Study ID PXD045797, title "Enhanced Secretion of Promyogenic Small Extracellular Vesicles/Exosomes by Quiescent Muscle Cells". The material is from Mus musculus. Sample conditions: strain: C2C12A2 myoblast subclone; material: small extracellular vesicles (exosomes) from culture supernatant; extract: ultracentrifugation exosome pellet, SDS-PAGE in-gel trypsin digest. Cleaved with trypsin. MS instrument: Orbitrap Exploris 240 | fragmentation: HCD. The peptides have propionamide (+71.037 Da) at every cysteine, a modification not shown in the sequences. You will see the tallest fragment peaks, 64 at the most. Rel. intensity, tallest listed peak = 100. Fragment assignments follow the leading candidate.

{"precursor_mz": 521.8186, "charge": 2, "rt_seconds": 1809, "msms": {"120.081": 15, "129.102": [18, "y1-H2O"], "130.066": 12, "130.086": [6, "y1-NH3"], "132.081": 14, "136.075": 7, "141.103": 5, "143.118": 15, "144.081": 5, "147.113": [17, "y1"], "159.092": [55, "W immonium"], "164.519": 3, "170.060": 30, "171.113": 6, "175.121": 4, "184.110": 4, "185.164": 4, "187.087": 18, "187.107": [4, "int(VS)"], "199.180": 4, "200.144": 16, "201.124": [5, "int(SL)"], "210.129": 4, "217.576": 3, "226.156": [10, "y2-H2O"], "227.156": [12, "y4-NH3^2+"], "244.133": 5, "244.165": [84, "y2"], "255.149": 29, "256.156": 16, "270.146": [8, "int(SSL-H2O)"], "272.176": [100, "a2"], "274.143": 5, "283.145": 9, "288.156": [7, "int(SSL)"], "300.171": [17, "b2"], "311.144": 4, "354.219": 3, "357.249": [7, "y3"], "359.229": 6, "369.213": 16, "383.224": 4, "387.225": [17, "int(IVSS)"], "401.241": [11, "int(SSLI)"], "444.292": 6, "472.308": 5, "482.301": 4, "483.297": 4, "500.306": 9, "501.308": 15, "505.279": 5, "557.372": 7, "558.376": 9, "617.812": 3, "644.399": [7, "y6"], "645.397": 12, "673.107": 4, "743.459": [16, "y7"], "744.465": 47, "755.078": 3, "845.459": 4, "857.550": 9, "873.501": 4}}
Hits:
* WIVSSLIPK | 99%
Modified residues: none | Molecular formula: C51H83N11O12 | Bonds covered: 5 of 8 | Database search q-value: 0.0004 | Observed mass: 1041.623 Da | Residues whose order the peaks leave open: W1-I2, S4-L6